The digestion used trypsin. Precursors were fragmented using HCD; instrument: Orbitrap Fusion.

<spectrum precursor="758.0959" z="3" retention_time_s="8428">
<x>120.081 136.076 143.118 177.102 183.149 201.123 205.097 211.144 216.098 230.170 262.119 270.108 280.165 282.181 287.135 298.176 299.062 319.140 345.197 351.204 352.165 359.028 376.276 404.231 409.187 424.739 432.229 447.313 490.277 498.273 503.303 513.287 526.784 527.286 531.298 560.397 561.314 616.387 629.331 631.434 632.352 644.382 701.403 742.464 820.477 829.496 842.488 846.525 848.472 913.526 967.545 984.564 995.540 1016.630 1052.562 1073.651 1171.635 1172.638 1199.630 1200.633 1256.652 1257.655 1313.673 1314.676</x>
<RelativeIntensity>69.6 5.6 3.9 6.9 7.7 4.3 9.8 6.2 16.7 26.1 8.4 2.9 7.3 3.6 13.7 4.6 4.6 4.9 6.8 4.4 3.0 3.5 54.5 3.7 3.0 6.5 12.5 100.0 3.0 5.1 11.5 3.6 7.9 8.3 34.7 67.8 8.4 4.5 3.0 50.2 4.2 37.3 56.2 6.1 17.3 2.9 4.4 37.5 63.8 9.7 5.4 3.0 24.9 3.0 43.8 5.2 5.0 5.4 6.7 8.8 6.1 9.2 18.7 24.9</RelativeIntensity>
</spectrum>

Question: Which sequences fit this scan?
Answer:
1. [TMT6plex]-DSVIGFFGFGGISQAIAK[TMT6plex] (firm, 99%)

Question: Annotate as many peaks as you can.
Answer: 376.276 -> y1, 447.313 -> y2, 560.397 -> y3, 631.434 -> y4, 846.525 -> y6, 1016.630 -> y8, 1073.651 -> y9, 345.197 -> b1, 432.229 -> b2, 531.298 -> b3, 644.382 -> b4, 701.403 -> b5, 848.472 -> b6, 995.540 -> b7, 1052.562 -> b8, 1199.630 -> b9, 1256.652 -> b10, 1313.673 -> b11, 742.464 -> y5-NH3, 829.496 -> y6-NH3, 513.287 -> b3-H2O, 404.231 -> a2, 503.303 -> a3, 616.387 -> a4, 820.477 -> a6, 967.545 -> a7, 1171.635 -> a9, 177.102 -> GF-CO internal, 201.123 -> IS internal, 205.097 -> GF internal, 216.098 -> SQ internal, 262.119 -> GFG internal, 287.135 -> SQA internal, 319.140 -> GFGG internal, 352.165 -> GFF internal, 409.187 -> GFFG internal, 120.081 -> imm F, 230.170 -> intact tag, 1172.638 -> a9 isotope, 1200.633 -> b9 isotope, 1257.655 -> b10 isotope, 1314.676 -> b11 isotope

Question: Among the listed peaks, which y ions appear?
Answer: y1, y2, y3, y4, y6, y8 and y9.

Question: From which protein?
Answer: Glyoxylate reductase/hydroxypyruvate reductase (CCG31673, Q9VII9), residues 153 to 170.

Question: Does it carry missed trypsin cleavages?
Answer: There are none.